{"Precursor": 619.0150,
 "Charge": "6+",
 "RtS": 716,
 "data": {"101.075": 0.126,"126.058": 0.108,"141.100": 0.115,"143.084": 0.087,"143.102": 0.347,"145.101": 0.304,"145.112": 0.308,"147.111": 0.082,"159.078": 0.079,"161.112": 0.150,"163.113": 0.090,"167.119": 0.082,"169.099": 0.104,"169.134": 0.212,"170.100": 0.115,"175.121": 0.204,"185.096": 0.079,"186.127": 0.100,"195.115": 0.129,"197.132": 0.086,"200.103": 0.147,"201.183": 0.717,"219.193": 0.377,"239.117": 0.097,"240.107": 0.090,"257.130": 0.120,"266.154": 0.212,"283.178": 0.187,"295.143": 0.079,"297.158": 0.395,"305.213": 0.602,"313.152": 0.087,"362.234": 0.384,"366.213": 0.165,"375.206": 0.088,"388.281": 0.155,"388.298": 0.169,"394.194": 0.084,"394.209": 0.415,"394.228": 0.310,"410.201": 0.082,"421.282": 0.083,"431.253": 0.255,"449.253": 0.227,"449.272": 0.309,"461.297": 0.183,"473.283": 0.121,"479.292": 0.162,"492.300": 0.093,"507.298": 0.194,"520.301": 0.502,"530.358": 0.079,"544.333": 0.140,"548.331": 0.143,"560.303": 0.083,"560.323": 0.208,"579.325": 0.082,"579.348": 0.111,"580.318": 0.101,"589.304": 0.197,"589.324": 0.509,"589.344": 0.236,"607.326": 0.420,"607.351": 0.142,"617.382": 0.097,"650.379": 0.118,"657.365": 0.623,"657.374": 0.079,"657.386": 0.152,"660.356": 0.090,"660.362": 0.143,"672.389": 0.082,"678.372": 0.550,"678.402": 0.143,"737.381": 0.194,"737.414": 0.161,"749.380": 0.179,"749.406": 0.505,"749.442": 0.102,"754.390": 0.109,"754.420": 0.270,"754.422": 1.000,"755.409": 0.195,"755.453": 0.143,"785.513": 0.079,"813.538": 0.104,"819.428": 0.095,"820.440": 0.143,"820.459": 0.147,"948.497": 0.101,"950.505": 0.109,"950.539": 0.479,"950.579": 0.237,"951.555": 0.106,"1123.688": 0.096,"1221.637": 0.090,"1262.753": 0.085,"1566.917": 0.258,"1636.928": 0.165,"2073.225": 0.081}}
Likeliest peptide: (itraq8)-GSASAAAQQQK(itraq8)PPAQLPSK(itraq8)PVPPSQAVR [secure, 99%]
Formula: C142[13C]21H274N47[15N]3O47 | Calculated mass: 3708.1203 Da | Mass error: -19.9 ppm | Bond coverage: 17 of 27 | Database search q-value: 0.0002 | Protein: Hyaluronan/mRNA-binding protein domain-containing protein (Ahy_B09g095376, A0A444XDN9) | Location: 37-64 | Organism: Arachis hypogaea | Observed mass: 3708.046 Da | Residues the ladder does not order: Q9-K11, P12-A14, Q15-L16, P17-K19, P20-V21, Q25-V27
Ions assigned: 175.121 [y1]; 473.283 [y4]; 560.323 [y5]; 657.365 [y6]; 754.420 [y7]; 950.539 [y9]; 1566.917 [y12]; 2073.225 [y17]; 362.234 [b1]; 449.272 [b2]; 520.301 [b3]; 607.326 [b4]; 678.372 [b5]; 749.406 [b6]; 820.440 [b7]; 948.497 [b8]; 1636.928 [b11]; 951.555 [b14 2+]; 737.381 [y7-NH3]; 431.253 [b2-H2O]; 589.324 [b4-H2O]; 660.362 [b5-H2O]; 492.300 [a3]; 650.379 [a5]; 297.158 [int. PAQ]; 313.152 [int. PSQ]; 394.209 [int. PPAQ]; 410.201 [int. PPSQ]; 305.213 [whole tag]

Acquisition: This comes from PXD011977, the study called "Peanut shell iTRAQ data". The sample originates from Arachis hypogaea. Sample conditions: run type: fraction series; material: shell; extract: high-pH reversed-phase peptide fraction; itraq channels: mixed treatment conditions. The protease here was trypsin. These spectra were measured on TripleTOF 5600.